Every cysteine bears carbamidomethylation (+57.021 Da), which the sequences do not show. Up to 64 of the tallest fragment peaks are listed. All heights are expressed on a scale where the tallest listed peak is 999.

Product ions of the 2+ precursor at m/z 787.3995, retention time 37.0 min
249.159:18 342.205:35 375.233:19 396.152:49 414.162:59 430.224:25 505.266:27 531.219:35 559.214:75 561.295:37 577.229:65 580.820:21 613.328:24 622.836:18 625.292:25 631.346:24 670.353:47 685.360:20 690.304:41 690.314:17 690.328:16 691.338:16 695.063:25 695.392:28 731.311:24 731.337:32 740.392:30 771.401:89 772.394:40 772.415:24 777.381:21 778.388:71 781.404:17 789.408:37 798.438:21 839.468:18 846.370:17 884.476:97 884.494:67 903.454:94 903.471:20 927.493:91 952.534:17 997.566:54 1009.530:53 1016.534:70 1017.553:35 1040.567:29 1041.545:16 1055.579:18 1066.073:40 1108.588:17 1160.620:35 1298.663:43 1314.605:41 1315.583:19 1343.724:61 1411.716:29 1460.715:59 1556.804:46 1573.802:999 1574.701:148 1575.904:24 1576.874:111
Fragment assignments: y5 (613.328), y6 (670.353), y7 (771.401), y8 (884.476), y9 (997.566), y10 (1160.620), y10^2 (580.820), y11^2 (631.346), b5 (414.162), b6 (577.229), b7 (690.314), b13 (1314.605), y11-NH3^2 (622.836), b5-H2O (396.152), b6-H2O (559.214), p-H2O^2 (778.388)
Possible peptides:
  [Gln->pyro-Glu]-QSGGTYLLTGHTDIK (99%)
Modified residues: cyclisation to pyroglutamate on the N-terminus
Formula: C69H108N18O24
Bonds covered: 8 of 14
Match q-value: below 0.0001
Order taken from the database: Q1-G4, H11-D13, I14-K15
Probably co-isolated: IYNEKEIIYDFK (2+, m/z 787.91): y5 (685.360), b6 (777.381), y6 (798.438), y8 (1055.579), y10 (1298.663)

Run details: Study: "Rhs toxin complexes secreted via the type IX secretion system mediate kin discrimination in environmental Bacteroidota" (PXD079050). Species: Chryseobacterium nematophagum. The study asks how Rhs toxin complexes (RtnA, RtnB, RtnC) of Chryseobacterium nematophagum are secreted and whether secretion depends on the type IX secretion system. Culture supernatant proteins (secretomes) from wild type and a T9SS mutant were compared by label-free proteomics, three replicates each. Recorded for this sample: material: culture supernatant (secreted proteins); genotype: wild type; time: overnight culture; extract: TCA precipitation. Protein digestion was performed with trypsin. What were the spectra measured on? timsTOF HT.